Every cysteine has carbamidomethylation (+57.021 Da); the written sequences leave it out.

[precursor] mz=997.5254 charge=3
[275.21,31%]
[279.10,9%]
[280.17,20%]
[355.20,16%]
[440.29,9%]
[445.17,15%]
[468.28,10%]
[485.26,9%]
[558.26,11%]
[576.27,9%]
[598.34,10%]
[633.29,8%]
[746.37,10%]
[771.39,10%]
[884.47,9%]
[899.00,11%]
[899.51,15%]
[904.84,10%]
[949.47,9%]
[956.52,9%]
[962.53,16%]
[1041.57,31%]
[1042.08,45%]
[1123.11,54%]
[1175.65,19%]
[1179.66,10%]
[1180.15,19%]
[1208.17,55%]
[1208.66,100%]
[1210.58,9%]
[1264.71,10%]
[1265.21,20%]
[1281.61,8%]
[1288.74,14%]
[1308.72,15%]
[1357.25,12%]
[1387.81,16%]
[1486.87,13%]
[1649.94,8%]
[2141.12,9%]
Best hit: YDPSIGIYGLDFYVVLGRPGFSIADKK, high
Mods: none; Chemical formula: C142H212N32O39; Calculated monoisotopic mass: 2989.5589 Da; Share of listed intensity explained: 78%; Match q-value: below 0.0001; From protein: Large ribosomal subunit protein uL5 (RPL11, P62913); Residues: 119-145
Annotated peaks:
[275.21,31%] y2+
[279.10,9%] b2+
[280.17,20%] unknown
[355.20,16%] int. PSIG
[440.29,9%] unknown
[445.17,15%] b4-H2O+
[468.28,10%] int. PSIGI
[485.26,9%] unknown
[558.26,11%] b5-H2O+
[576.27,9%] b5+
[598.34,10%] unknown
[633.29,8%] b6+
[746.37,10%] b7+
[771.39,10%] unknown
[884.47,9%] unknown
[899.00,11%] y16++
[899.51,15%] y16++ iso1
[904.84,10%] y25+++
[949.47,9%] unknown
[956.52,9%] y17++
[962.53,16%] y9+
[1041.57,31%] y19++
[1042.08,45%] y19++ iso1
[1123.11,54%] y20++
[1175.65,19%] y11+
[1179.66,10%] unknown
[1180.15,19%] unknown
[1208.17,55%] y22++
[1208.66,100%] y22++ iso1
[1210.58,9%] unknown
[1264.71,10%] y23++
[1265.21,20%] y23++ iso1
[1281.61,8%] unknown
[1288.74,14%] y12+
[1308.72,15%] unknown
[1357.25,12%] unknown
[1387.81,16%] y13+
[1486.87,13%] y14+
[1649.94,8%] y15+
[2141.12,9%] unknown

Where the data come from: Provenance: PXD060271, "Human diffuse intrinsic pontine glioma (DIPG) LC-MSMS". The sample was taken from Homo sapiens. Experimental condition: material: cells; extract: anti-Flag immunoprecipitation. Protease: trypsin. The instrument in this experiment was Q Exactive HF; ions were fragmented by HCD.